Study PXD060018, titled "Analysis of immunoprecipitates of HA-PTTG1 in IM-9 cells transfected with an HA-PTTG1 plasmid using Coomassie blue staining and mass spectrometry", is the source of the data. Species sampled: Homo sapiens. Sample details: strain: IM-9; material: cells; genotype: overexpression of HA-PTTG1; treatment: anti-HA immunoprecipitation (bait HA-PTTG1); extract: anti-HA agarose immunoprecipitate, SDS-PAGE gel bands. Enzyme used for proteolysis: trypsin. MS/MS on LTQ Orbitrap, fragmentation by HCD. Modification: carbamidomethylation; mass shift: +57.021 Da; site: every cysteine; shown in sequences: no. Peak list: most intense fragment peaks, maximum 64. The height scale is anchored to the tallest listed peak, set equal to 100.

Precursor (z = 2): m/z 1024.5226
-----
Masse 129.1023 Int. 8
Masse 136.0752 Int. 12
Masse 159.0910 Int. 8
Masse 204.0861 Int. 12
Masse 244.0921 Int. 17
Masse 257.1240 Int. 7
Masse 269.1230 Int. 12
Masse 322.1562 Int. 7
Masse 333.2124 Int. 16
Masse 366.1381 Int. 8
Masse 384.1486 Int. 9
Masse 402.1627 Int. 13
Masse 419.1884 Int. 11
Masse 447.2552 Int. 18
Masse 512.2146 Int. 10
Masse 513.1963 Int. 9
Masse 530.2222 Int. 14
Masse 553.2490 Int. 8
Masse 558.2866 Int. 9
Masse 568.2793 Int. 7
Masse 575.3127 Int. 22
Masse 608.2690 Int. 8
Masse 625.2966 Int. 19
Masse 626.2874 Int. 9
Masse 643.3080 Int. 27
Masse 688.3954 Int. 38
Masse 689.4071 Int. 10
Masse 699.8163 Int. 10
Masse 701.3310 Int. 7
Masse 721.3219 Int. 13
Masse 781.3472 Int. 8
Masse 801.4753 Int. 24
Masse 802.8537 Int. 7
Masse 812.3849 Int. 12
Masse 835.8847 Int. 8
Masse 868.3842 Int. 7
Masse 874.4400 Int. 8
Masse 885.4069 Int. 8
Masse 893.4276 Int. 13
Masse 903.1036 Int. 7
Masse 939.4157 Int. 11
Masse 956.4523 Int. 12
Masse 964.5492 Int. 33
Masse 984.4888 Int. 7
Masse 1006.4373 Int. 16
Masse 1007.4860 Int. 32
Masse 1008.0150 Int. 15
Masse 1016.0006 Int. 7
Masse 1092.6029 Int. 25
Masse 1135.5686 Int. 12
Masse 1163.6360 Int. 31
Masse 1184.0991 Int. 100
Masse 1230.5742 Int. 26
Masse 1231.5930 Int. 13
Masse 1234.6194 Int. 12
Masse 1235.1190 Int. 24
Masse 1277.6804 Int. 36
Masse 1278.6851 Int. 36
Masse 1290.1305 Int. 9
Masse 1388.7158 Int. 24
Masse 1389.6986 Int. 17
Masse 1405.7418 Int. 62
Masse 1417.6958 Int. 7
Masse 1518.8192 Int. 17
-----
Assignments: 333.21 y3 +SVK | 447.26 y4 +N | 575.31 y5 +Q | 688.40 y6 +L | 801.48 y7 +L | 964.55 y8 +Y | 1092.60 y9 +Q | 1163.64 y10 +A | 1277.68 y11 +N | 1405.74 y12 +Q | 1518.82 y13 +I | 402.16 b4 | 530.22 b5 +Q | 643.31 b6 +I | 885.41 b8 +QN | 956.45 b9 +A | 129.10 y1-H2O | 558.29 y5-NH3 | 1388.72 y12-NH3 | 269.12 b3-H2O | 384.15 b4-H2O | 512.21 b5-H2O | 513.20 b5-NH3 | 625.30 b6-H2O | 626.29 b6-NH3 | 868.38 b8-NH3 | 939.42 b9-NH3 | 1016.00 parent-NH3(2+) | 244.09 internal QD | 136.08 imm(Y) | 1278.69 y11 13C
Suggested sequence: GTQDQIQNAQYLLQNSVK
Estimated confidence: 99%
Other possibilities: none close
Mods: none
Chemical formula: C87H142N26O31
Calculated monoisotopic mass: 2047.0334 Da
Matched intensity: 56%
Backbone bonds with an ion: 12 of 17
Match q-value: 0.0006
Precursor neutral mass: 2047.031 Da
Order taken from the database: G1-D4, S16-K18